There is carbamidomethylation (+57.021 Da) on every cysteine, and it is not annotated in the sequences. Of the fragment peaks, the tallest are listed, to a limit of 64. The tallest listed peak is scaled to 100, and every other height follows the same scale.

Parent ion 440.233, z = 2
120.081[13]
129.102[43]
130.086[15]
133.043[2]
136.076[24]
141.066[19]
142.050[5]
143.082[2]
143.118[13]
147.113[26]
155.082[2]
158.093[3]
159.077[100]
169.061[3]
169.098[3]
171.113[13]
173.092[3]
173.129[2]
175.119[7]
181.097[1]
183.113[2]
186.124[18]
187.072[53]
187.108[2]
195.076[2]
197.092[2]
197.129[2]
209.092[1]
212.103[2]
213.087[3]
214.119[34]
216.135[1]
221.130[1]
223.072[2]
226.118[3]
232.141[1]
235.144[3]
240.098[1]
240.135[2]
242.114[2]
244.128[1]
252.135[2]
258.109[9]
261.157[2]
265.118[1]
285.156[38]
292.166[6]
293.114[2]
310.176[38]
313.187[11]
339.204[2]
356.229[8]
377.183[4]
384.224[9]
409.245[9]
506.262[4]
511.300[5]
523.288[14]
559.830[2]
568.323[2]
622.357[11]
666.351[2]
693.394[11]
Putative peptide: DAAVNVYK (prob. 99%)
Mods: none
Chemical formula: C39H62N10O13
Cleavages seen: 6 of 7
From protein: Cytosol non-specific dipeptidase (TDE_2228, Q73KJ0)
Taxon: Treponema denticola
Observed mass: 878.451 Da
Order not shown by the fragments: D1-A2
Assigned peaks:
120.081[13] <?>
129.102[43] <y1-H2O>
130.086[15] <y1-NH3>
133.043[2] <?>
136.076[24] <immonium Y>
141.066[19] <?>
142.050[5] <?>
143.082[2] <AA internal>
143.118[13] <AV-CO internal>
147.113[26] <y1>
155.082[2] <?>
158.093[3] <?>
159.077[100] <a2>
169.061[3] <b2-H2O>
169.098[3] <?>
171.113[13] <AV internal>
173.092[3] <?>
173.129[2] <?>
175.119[7] <?>
181.097[1] <?>
183.113[2] <?>
186.124[18] <VN-CO internal>
187.072[53] <b2>
187.108[2] <?>
195.076[2] <?>
197.092[2] <?>
197.129[2] <?>
209.092[1] <?>
212.103[2] <?>
213.087[3] <?>
214.119[34] <VN internal>
216.135[1] <?>
221.130[1] <?>
223.072[2] <?>
226.118[3] <?>
232.141[1] <?>
235.144[3] <?>
240.098[1] <b3-H2O>
240.135[2] <?>
242.114[2] <?>
244.128[1] <?>
252.135[2] <?>
258.109[9] <b3>
261.157[2] <?>
265.118[1] <?>
285.156[38] <AVN internal>
292.166[6] <y2-H2O>
293.114[2] <?>
310.176[38] <y2>
313.187[11] <VNV internal>
339.204[2] <?>
356.229[8] <?>
377.183[4] <NVY internal>
384.224[9] <AVNV internal>
409.245[9] <y3>
506.262[4] <y4-NH3>
511.300[5] <?>
523.288[14] <y4>
559.830[2] <?>
568.323[2] <?>
622.357[11] <y5>
666.351[2] <?>
693.394[11] <y6>

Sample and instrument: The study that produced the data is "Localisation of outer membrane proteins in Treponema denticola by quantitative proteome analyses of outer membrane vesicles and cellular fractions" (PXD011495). Sample origin: Treponema denticola ATCC 35405. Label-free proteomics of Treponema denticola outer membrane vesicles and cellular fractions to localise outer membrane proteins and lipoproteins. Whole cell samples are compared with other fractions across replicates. The protease here was trypsin. Peptides were fragmented with HCD and the spectra were recorded on Q Exactive.